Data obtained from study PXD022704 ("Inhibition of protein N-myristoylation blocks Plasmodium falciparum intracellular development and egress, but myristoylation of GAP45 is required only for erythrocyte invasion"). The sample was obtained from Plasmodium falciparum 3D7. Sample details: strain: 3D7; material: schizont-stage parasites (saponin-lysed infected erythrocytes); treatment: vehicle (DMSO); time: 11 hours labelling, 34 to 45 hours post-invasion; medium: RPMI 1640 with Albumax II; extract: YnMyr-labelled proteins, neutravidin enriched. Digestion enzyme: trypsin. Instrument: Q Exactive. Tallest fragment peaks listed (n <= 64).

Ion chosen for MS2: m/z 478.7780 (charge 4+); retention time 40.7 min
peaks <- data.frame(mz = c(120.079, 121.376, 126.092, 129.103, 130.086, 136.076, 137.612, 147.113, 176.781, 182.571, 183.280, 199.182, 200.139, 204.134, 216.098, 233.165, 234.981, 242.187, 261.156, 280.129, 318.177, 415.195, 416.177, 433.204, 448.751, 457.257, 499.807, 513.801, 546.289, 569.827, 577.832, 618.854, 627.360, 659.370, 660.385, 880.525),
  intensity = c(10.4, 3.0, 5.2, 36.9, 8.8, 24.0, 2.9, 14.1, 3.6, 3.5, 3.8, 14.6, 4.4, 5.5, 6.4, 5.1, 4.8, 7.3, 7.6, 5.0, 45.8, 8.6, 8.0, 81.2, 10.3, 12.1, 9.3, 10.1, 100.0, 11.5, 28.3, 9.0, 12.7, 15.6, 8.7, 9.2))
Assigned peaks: 147.113 is y1; 204.134 is y2; 261.156 is y3; 318.177 is y4; 433.204 is y5; 546.289 is y6; 659.370 is y7; 242.187 is b2; 457.257 is b8++; 513.801 is b9++; 577.832 is b10++; 627.360 is b11++; 129.103 is y1-H2O; 130.086 is y1-NH3; 416.177 is y5-NH3; 448.751 is b8-NH3++; 618.854 is b11-NH3++; 216.098 is int NT
First choice: IKDKVNTNLQVILN[Deamidated]GGGK (firm, 99%)
Mass error: +2.1 ppm
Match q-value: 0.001
Protein match: Acyl-CoA synthetase (PF3D7_0731600, Q8I6Z1)
Residues whose order the peaks leave open: I1-K2, D3-N8